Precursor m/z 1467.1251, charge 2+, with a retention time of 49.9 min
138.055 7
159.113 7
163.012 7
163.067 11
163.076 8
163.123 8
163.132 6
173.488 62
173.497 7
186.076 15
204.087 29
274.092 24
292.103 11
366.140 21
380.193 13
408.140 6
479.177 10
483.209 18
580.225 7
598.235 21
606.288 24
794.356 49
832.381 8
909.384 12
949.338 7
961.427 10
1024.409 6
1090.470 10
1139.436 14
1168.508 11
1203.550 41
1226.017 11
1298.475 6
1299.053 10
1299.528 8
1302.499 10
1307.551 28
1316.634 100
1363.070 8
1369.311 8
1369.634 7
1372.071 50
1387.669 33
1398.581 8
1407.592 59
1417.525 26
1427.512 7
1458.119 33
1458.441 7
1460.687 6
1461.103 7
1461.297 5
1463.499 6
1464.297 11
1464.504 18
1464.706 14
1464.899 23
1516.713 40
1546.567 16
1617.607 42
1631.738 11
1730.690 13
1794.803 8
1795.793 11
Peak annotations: y4 (483.21), y5 +D (598.24), y7 +PV (794.36), y8 +D (909.38), y9 +D (1024.41), y10 +D (1139.44), y11 +Y (1302.50), y12 +D (1417.53), y13 +E (1546.57), y14 +A (1617.61), y15 +I (1730.69), b3 +HLE (380.19), b5 +PE (606.29), b7 +PE (832.38), b8 +E (961.43), b9 +E (1090.47), b10 +I (1203.55), b11 +I (1316.63), b12 +A (1387.67), b13 +E (1516.71), b14 +D (1631.74), b15 +Y (1794.80), b20++ (1168.51), b21++ +D (1226.02), b22++ +Y (1307.55), b23++ +E (1372.07), b24++ +A (1407.59), y5-H2O (580.23), b23-H2O++ (1363.07), b24-H2O++ (1398.58), prec-H2O++ (1458.12), EDY internal (408.14), AEDY internal (479.18), b15 isotope (1795.79)
Likeliest peptide: HLEPEPEEEIIAEDYDDDPVDYEAT (prob. 0.99)
Modified residues: none
Chemical formula: C127H181N27O53
Calculated mass: 2932.2298 Da
Precursor error: +2.0 ppm
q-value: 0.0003
From protein: Polyglutamine-binding protein 1 (PQBP1, O60828)
Protein's organism: Homo sapiens
Termini: one end was not made by the enzyme

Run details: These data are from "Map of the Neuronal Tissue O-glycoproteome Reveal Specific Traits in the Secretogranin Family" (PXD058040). In terms of species, the sample is from Homo sapiens. Experimental condition: strain: SH-SY5Y; material: conditioned culture medium (secretome); genotype: wild type; medium: serum-free RPMI. Cleaved with trypsin. The instrument in this experiment was Orbitrap Fusion; ions were fragmented by HCD.